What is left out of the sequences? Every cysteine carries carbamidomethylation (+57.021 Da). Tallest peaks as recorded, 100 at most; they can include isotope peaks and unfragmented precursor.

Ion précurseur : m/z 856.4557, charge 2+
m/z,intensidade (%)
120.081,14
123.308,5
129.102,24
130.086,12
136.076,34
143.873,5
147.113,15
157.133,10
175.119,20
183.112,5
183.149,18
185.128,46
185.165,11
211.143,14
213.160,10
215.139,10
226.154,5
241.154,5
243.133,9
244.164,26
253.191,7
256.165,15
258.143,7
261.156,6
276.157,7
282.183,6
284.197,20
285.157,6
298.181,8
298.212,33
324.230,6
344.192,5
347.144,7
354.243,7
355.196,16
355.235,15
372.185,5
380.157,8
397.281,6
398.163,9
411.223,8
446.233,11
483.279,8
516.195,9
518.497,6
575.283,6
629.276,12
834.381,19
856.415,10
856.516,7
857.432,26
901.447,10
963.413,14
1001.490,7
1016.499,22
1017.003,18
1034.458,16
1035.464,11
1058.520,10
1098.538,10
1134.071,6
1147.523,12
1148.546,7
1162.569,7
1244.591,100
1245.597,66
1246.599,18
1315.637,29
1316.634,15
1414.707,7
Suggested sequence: LALVAPLGE[Methyl]CVEAAER
Match confidence: leaning
Neutral mass: 1710.897 Da
Explained peaks: 175.119 -> y1 | 446.233 -> y4 | 575.283 -> y5 | 834.381 -> y7 | 1034.458 -> y9 | 1147.523 -> y10 | 1244.591 -> y11 | 1315.637 -> y12 | 1414.707 -> y13 | 185.128 -> b2 | 298.212 -> b3 | 397.281 -> b4 | 157.133 -> a2 | 282.183 -> internal-APL | 284.197 -> internal-ALV | 355.235 -> internal-ALVA | 411.223 -> internal-PLGE[Methyl] | 1035.464 -> y9 isotope | 1245.597 -> y11 isotope | 1246.599 -> y11 2nd isotope | 1316.634 -> y12 isotope

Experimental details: Cleavage enzyme: trypsin. Acquired on Q Exactive with HCD.